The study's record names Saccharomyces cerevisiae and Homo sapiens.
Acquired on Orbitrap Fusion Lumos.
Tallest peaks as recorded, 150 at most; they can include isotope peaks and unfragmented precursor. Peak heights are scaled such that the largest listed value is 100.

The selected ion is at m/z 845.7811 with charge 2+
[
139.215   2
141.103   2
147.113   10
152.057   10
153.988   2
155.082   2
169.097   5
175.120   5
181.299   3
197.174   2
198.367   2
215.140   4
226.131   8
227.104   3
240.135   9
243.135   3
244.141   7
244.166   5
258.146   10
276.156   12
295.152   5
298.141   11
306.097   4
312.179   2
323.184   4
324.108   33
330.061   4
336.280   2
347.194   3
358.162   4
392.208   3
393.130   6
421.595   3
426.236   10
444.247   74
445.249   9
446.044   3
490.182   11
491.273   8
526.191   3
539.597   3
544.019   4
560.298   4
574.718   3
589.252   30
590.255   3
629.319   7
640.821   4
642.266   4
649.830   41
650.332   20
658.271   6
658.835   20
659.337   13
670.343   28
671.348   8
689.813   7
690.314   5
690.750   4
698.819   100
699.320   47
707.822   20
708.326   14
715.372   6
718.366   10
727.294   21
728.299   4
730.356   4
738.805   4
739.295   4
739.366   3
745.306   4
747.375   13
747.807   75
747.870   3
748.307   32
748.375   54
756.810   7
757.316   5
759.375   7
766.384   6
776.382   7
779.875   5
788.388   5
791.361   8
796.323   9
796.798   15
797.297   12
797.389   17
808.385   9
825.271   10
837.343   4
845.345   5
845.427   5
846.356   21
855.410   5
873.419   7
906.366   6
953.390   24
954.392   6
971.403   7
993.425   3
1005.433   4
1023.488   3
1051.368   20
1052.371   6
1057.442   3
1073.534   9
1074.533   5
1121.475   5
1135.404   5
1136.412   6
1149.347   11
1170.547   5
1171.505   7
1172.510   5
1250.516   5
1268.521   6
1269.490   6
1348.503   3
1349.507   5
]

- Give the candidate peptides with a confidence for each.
  - RS[+79.9663]PS[+79.9663]VS[+79.9663]S[+79.9663]PEPAEK (0.99)

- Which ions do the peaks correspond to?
  147.113 → y1 +K
276.156 → y2 +E
347.194 → y3 +A
444.247 → y4 +P
670.343 → y6 +PE
837.343 → y7 +S[+79.9663]
324.108 → b2 +RS[+79.9663]
258.146 → y2-18
426.236 → y4-18
739.366 → y7-98
906.366 → y8-98
1005.433 → y9-98
1269.490 → y11-98
226.131 → b2-98
306.097 → b2-18
323.184 → b3-98
490.182 → b4-98
589.252 → b5-98
1149.347 → b9-98
796.798 → precursor-98^2
298.141 → internal EPA
445.249 → y4 13C
590.255 → b5-98 13C
671.348 → y6 13C
797.297 → precursor-98^2 13C

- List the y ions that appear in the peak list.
  y1, y2, y3, y4, y6 and y7.

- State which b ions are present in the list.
  b2.

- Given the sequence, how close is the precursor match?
  Against the calculated m/z of 845.7818, the error is -0.8 ppm.